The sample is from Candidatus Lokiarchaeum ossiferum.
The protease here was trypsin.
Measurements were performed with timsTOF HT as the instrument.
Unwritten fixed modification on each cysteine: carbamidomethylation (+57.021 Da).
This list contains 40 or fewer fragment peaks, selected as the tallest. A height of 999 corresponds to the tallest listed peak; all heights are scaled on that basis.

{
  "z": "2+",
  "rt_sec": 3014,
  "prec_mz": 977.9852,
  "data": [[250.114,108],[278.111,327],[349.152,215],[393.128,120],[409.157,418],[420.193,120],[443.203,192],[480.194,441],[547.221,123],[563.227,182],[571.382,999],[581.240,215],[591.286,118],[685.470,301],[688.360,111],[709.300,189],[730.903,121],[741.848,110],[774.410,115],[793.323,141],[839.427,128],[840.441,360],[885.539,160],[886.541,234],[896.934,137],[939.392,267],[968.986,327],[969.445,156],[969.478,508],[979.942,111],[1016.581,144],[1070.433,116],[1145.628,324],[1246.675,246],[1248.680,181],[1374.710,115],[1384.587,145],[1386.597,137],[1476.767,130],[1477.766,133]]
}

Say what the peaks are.
- 571.382: y(5)
- 969.478: p-NH3++
- 480.194: b(4)
- 409.157: b(3)
- 968.986: p-H2O++
- 278.111: b(2)
- 1145.628: y(10)
- 939.392: b(8)
- 1246.675: y(11)
- 581.240: b(5)
- 709.300: b(6)
- 563.227: b(5)-H2O
- 885.539: y(8)
- 1384.587: b(12)
- 1016.581: y(9)
- 793.323: b(7)-NH3
- 839.427: y(15)++
- 1070.433: b(9)

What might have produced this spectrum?
NYMATQTEMSNLPLTIK
P(correct): 0.99

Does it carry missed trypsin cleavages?
There are none.

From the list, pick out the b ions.
b2, b3, b4, b5, b6, b8, b9 and b12.

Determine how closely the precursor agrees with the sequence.
From the calculated m/z, 977.9843, an error of +1.0 ppm follows.

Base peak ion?
Identity of m/z 571.382: y(5) - the last 5 residues (PLTIK), charge 1+.